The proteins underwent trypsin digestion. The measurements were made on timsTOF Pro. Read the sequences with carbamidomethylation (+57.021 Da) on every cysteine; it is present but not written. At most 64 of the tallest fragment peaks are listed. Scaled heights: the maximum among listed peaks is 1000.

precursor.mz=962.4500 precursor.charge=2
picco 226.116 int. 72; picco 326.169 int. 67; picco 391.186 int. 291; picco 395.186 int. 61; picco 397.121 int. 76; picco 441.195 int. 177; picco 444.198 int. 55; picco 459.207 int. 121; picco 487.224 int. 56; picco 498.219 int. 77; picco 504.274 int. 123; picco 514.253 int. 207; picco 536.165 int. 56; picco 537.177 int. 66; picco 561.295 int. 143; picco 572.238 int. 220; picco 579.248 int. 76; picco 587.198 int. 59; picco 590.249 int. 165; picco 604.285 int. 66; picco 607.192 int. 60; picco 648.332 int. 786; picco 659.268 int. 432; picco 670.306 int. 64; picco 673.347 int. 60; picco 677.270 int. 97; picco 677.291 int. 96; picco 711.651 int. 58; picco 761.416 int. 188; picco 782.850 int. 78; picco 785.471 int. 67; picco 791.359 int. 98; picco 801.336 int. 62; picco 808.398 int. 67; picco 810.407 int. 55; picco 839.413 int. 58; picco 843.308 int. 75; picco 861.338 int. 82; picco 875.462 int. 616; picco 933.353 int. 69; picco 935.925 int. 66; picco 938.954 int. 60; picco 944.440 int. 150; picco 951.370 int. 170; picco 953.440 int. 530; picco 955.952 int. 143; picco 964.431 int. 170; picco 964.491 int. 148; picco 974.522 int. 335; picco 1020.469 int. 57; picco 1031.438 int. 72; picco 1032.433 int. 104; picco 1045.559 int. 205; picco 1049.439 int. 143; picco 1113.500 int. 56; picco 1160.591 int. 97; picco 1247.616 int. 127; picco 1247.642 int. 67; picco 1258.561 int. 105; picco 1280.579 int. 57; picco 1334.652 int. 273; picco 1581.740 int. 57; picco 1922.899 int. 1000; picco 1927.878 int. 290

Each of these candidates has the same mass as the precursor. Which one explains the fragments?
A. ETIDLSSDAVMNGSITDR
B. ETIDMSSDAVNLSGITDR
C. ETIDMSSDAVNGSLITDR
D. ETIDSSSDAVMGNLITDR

Answer: B (ETIDMSSDAVNLSGITDR). Counting the matched b and y ions gives 4 for A, 15 for B, 13 for C and 3 for D.

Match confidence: 0.99
Ion assignments: 326.17 = b_3-H2O, 391.19 = y_3, 441.20 = b_4-H2O, 459.21 = b_4, 504.27 = y_4, 561.30 = y_5, 572.24 = b_5-H2O, 590.25 = b_5, 648.33 = y_6, 659.27 = b_6-H2O, 677.29 = b_6, 761.42 = y_7, 861.34 = b_8-H2O, 875.46 = y_8, 953.44 = parent-H2O 2+, 974.52 = y_9, 1031.44 = b_10-H2O, 1045.56 = y_10, 1049.44 = b_10, 1160.59 = y_11, 1247.62 = y_12, 1258.56 = b_12-H2O, 1334.65 = y_13